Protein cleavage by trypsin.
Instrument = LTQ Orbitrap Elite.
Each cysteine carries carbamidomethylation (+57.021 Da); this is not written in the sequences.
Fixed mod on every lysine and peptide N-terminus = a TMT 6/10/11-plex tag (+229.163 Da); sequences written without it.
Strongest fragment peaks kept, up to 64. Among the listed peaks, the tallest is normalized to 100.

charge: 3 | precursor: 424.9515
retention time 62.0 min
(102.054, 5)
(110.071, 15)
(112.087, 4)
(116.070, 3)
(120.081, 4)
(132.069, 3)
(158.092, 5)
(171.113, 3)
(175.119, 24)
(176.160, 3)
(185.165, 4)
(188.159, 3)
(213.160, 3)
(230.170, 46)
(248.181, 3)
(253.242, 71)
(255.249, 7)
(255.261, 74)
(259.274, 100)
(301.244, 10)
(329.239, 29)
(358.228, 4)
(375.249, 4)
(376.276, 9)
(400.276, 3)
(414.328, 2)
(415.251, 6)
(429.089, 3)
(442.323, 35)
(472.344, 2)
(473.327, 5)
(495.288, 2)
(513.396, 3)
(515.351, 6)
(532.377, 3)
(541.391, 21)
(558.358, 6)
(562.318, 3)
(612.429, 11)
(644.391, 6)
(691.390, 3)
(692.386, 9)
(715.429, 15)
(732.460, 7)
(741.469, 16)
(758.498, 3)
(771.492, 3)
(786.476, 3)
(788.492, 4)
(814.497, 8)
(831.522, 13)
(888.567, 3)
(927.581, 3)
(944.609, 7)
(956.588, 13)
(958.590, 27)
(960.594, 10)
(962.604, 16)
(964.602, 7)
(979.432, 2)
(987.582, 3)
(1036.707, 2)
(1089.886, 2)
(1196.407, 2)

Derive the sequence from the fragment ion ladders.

Converting the precursor at m/z 424.9515 (3+) to neutral mass gives 1271.833 Da.

The y-ion series, read from the C-terminus, with a start of 19.018 (water plus a proton):
y1 175.119: +156.101 = R
y2 532.377: +357.258 = K(+229.16)
y4 732.460: +200.083 = a mass that would fit A + E
y5 831.522: +99.062 = V
y6 944.609: +113.087 = L/I
Interval from the last y ion to the full peptide (MH+): 328.23 = V with the terminal +229.16

Here is the b series, read from the N-terminus and starting from a proton (1.007):
b1 329.239: +328.232 = V with the terminal +229.16
b2 442.323: +113.084 = L/I
b3 541.391: +99.068 = V
b4 612.429: +71.038 = A
b5 741.469: +129.040 = E
What remains between the final b ion and the whole peptide (MH+, less water)? 513.36 = a mass that would fit K(+229.16) + R

The matching sequence is VIVAEKR, which has a calculated mass of 1271.833 Da. Caveat: nothing in these steps tells L from I.

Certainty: very strong, 99%
Interpreted peaks:
- immonium E, 102.05
- immonium R-NH3, 112.09
- y1-NH3, 158.09
- y1, 175.12
- tag ion, 230.17
- a1, 301.24
- b1, 329.24
- a2, 414.33
- b2, 442.32
- a3, 513.40
- y2-NH3, 515.35
- y2, 532.38
- b3, 541.39
- b4, 612.43
- y3-NH3, 644.39
- y4-NH3, 715.43
- y4, 732.46
- b5, 741.47
- y5-NH3, 814.50
- y5, 831.52
- y6-NH3, 927.58
- y6, 944.61